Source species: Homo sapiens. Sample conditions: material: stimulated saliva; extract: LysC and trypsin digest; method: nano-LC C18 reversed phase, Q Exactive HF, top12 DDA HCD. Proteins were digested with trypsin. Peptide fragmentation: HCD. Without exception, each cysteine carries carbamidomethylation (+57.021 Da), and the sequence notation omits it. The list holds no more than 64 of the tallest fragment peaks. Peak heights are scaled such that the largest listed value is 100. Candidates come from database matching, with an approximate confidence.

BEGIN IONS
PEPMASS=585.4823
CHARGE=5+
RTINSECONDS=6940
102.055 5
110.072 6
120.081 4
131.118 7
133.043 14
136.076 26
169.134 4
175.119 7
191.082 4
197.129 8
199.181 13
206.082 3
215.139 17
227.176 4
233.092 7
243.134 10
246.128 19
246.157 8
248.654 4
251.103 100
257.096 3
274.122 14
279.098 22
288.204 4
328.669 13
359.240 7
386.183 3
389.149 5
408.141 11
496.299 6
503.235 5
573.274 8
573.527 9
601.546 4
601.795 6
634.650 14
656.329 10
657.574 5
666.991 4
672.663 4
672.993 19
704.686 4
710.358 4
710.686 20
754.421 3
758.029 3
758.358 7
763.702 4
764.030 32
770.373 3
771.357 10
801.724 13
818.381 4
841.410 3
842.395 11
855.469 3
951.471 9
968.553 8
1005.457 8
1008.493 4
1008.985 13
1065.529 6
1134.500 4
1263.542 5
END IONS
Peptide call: DYELLCLDGTRKPVEEYAN(deam)CHLAR
Probability correct: 0.99
Lower-ranked matches: none
Formula: C125H195N35O42S2
Intensity explained: 81%
Bonds covered: 17 of 23
From protein: Serotransferrin (TF, P02787)
Protein positions: 577-600
Taxon: Homo sapiens
Stretches of unproven order: D1-Y2, G9-V14
Explained peaks:
immonium E: 102.055
immonium H: 110.072
immonium C(cam): 133.043
immonium Y: 136.076
int PV-CO: 169.134
y1: 175.119
int PV: 197.129
int LL-CO: 199.181
int EL-CO: 215.139
int LL: 227.176
int EL: 243.134
int LC-CO: 246.128
y2: 246.157
y4²⁺: 248.654
a2: 251.103
int LC: 274.122
b2: 279.098
y5²⁺: 328.669
y3: 359.240
y6²⁺: 386.183
int CLD: 389.149
b3: 408.141
y4: 496.299
y8²⁺: 503.235
y16³⁺: 634.650
y5: 656.329
y17³⁺: 672.993
y18³⁺: 710.686
y19³⁺: 764.030
y6: 771.357
y20³⁺: 801.724
y7: 842.395
y16²⁺: 951.471
y8: 1005.457
y17²⁺: 1008.985
y18²⁺: 1065.529
y9: 1134.500
y10: 1263.542